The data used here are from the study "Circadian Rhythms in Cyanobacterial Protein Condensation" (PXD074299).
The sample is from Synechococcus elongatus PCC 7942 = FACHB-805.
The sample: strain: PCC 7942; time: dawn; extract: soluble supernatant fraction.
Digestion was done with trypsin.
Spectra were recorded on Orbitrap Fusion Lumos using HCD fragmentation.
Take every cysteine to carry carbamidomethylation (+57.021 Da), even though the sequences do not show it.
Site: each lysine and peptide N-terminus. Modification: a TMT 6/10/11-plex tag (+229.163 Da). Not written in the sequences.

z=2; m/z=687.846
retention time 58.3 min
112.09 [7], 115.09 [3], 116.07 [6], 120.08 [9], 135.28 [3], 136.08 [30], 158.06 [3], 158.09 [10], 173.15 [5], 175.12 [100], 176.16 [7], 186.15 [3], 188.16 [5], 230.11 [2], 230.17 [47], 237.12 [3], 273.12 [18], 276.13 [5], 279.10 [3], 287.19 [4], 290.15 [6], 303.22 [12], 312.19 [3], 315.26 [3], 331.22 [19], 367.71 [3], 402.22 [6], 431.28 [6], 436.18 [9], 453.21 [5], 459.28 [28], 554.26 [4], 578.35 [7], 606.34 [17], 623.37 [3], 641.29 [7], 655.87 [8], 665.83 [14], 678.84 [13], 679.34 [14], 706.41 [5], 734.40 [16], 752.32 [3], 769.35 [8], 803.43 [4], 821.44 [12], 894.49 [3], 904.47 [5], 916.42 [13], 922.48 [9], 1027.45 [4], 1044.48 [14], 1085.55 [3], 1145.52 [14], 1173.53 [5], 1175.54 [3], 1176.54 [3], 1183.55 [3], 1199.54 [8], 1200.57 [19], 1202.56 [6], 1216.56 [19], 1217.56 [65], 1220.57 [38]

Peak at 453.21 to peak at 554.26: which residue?
The step is 101.05; threonine (T) has residue mass 101.05 and matches it.

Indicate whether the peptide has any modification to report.
No modifications to list.

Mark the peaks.
112.09 -> immonium R-NH3; 120.08 -> immonium F; 136.08 -> immonium Y; 158.09 -> y1-NH3; 175.12 -> y1; 230.17 -> whole tag; 273.12 -> y2-NH3; 276.13 -> int. QF; 279.10 -> int. YD; 290.15 -> y2; 303.22 -> a1; 331.22 -> b1; 431.28 -> a2; 436.18 -> y3-NH3; 453.21 -> y3; 459.28 -> b2; 554.26 -> y4; 578.35 -> a3; 606.34 -> b3; 641.29 -> y5; 678.84 -> precursor-H2O^2; 679.34 -> precursor-NH3^2; 706.41 -> a4; 734.40 -> b4; 752.32 -> y6-NH3; 769.35 -> y6; 803.43 -> b5-H2O; 821.44 -> b5; 894.49 -> a6; 904.47 -> b6-H2O; 916.42 -> y7; 922.48 -> b6; 1027.45 -> y8-NH3; 1044.48 -> y8; 1085.55 -> b7; 1183.55 -> b8-NH3; 1200.57 -> b8

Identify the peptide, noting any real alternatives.
TQFQSTYDR 0.99

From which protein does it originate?
Phosphoglucomutase (Synpcc7942_1268, Q31NS1), residues 389 to 397.